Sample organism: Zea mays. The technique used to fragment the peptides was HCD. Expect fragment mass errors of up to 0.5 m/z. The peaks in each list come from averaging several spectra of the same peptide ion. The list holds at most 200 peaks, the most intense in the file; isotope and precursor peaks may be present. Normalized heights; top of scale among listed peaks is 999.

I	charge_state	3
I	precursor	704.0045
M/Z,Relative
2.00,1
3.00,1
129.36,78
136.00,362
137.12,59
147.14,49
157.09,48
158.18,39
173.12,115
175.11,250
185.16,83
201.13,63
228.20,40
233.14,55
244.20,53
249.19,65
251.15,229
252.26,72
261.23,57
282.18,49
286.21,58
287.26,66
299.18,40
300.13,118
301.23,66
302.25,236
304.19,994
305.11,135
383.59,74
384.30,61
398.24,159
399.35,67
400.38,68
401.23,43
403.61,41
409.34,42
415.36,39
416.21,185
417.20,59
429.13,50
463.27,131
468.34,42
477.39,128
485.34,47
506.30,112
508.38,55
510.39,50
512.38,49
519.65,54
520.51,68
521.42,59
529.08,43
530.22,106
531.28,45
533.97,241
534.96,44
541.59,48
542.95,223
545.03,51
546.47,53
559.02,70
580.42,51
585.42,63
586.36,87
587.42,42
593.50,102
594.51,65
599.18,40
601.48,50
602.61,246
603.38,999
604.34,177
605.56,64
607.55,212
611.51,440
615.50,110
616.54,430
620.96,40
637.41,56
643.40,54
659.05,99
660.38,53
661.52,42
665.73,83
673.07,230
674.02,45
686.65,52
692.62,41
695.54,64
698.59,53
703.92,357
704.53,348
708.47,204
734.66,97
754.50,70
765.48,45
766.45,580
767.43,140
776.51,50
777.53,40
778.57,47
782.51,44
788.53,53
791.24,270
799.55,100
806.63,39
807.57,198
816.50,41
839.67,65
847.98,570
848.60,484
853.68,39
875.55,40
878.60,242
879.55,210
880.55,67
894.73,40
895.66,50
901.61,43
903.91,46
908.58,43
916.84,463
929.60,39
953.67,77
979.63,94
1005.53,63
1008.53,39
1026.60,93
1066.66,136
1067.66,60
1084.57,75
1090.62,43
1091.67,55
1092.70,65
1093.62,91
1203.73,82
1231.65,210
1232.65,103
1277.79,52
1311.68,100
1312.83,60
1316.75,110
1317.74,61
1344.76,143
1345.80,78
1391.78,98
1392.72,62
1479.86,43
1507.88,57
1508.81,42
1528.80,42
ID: DYHNLRPSTFIYPSDER
Probability: 99%
Other contenders: n/a
Annotation:
immonium Y: 136.00
y(1): 175.11
a(2): 251.15
y(2)-H2O: 286.21
y(5)^2: 302.25
y(2): 304.19
b(3)-H2O: 398.24
b(3): 416.21
b(3) iso1: 417.20
y(4): 506.30
b(4): 530.22
b(4) iso1: 531.28
b(9)-H2O^2: 533.97
b(9)^2: 542.95
y(5)-NH3: 586.36
y(5)-NH3 iso1: 587.42
y(5): 603.38
y(5) iso1: 604.34
b(10)-H2O^2: 607.55
y(15)^3: 611.51
b(10)^2: 616.54
b(5): 643.40
y(16)^3: 665.73
b(11)^2: 673.07
y(12)^2: 734.66
b(12)^2: 754.50
y(6): 766.45
y(6) iso1: 767.43
y(13)^2: 791.24
b(6): 799.55
y(14)^2: 847.98
y(15)^2: 916.84
y(8): 1026.60
b(9): 1084.57
b(10): 1231.65
b(10) iso1: 1232.65
y(11): 1311.68
y(11) iso1: 1312.83
b(11): 1344.76
b(11) iso1: 1345.80
b(12): 1507.88
b(12) iso1: 1508.81